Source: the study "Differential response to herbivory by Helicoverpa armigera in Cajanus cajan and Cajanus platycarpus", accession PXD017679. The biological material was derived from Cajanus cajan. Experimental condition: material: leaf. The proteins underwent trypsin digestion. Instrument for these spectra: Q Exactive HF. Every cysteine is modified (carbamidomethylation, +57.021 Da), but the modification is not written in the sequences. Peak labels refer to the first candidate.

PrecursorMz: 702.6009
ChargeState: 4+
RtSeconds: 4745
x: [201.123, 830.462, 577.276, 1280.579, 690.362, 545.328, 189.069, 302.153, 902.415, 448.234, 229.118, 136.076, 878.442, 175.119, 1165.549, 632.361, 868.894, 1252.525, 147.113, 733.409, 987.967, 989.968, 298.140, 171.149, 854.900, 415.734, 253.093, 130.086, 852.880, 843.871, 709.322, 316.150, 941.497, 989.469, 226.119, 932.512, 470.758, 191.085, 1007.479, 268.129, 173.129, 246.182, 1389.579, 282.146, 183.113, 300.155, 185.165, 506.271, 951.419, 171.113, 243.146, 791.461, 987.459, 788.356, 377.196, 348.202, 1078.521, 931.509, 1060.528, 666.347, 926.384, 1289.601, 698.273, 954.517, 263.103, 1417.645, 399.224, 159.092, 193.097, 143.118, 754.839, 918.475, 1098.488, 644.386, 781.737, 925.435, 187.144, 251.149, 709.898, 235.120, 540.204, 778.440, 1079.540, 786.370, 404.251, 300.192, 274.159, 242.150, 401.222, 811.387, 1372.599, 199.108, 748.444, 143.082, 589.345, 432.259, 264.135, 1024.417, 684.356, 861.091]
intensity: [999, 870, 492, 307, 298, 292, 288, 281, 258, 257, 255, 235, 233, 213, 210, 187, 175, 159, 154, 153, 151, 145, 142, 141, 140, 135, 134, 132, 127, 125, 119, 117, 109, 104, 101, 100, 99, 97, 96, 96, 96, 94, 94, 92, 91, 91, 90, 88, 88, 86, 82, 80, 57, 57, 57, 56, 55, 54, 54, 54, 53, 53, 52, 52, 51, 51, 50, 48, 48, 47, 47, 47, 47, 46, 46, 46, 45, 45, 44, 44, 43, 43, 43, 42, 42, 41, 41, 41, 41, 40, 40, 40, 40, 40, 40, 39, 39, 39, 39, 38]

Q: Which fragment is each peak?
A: 201.123 (a(2)), 830.462 (y(8)), 577.276 (KFDW internal), 545.328 (y(5)), 229.118 (b(2)), 632.361 (y(6)), 868.894 (b(14)++), 1252.525 (b(10)), 147.113 (y(1)), 733.409 (y(7)), 989.968 (b(16)++ M+1), 298.140 (b(3)-H2O), 415.734 (y(8)++), 130.086 (y(1)-NH3), 316.150 (b(3)), 941.497 (y(9)-NH3), 989.469 (b(16)++), 470.758 (y(9)-H2O++), 246.182 (y(2)), 1389.579 (b(11)), 282.146 (PTT-H2O internal), 300.155 (PTT internal), 951.419 (b(8)), 348.202 (HPI internal), 399.224 (PTTV internal), 159.092 (Imm-W), 925.435 (b(15)++), 709.898 (y(13)++), 778.440 (y(14)++), 589.345 (PIHLQ internal)

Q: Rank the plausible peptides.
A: DLSMNKFDWDHPIHLQPTSPTTVK, 0.99

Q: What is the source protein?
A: UDP-glucose 6-dehydrogenase (KK1_019333, A0A151TCG2), residues 297 to 320.